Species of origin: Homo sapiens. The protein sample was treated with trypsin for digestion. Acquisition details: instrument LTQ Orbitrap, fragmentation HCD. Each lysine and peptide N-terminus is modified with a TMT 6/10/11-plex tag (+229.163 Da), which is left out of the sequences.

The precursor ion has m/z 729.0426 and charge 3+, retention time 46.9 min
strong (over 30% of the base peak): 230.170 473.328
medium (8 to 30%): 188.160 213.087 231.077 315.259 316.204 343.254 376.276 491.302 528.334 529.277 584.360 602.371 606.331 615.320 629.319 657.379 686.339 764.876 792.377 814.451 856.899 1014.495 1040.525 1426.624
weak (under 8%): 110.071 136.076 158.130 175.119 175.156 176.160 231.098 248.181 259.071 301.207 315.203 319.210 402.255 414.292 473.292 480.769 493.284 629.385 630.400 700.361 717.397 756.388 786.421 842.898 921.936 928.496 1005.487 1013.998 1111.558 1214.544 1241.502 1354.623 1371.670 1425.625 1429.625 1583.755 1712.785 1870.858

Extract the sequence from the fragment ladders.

The 3+ precursor ion, m/z 729.0426, has neutral mass 2184.106 Da.

y ions, from the C-terminus, starting at water plus a proton (19.018):
y1 376.276: +357.258 = K(+229.16)
y2 473.328: +97.052 = P
y3 602.371: +129.043 = E
y4 717.397: +115.026 = D
y5 814.451: +97.054 = P
y6 928.496: +114.045 = N
Step from the last y ion to MH+: 1256.62 = a gap, not read here

b ladder, read from the N-terminal end, beginning with a proton (1.007):
b1 343.254: +342.247 = L/I with the terminal +229.16
b2 414.292: +71.038 = A
b3 528.334: +114.042 = N
b4 657.379: +129.045 = E
b5 786.421: +129.042 = E
b(n) 1371.670: +585.249 = a gap, not read here
b(n) 1583.755: +212.085 = a gap, perhaps D + P
b(n) 1712.785: +129.030 = E
From: last b ion; to: whole peptide (MH+ - H2O); difference: 454.32 = a gap, perhaps K(+229.16) + P

Across the two ladders, b 786.421 to the complement of y 928.496: 471.20 = a gap, not read here

Putting the steps together: LANEE<471.20>NPDEPK. This is not a full sequence. L stands for leucine or isoleucine, which have the same mass.

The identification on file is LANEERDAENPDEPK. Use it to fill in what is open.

RDAE accounts for the 471.20 gap (calc. 471.208).
Calculated mass 2184.106 Da; observed 2184.106 Da.

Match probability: 98%
Labelled peaks: 230.170 [cleaved tag], 473.328 [y2], 792.377 [b12(2+)], 376.276 [y1], 602.371 [y3], 814.451 [y5], 343.254 [b1], 584.360 [y3-H2O], 315.259 [a1], 657.379 [b4], 213.087 [internal PD], 686.339 [b10(2+)], 1040.525 [b7-NH3], 764.876 [y11(2+)], 529.277 [b7(2+)], 629.319 [b9(2+)], 856.899 [b13(2+)], 528.334 [b3], 1583.755 [b12], 786.421 [b5], 414.292 [b2], 921.936 [y14(2+)], 629.385 [a4], 928.496 [y6], 1371.670 [b10], 1111.558 [b8-NH3], 717.397 [y4], 1712.785 [b13], 700.361 [y10(2+)]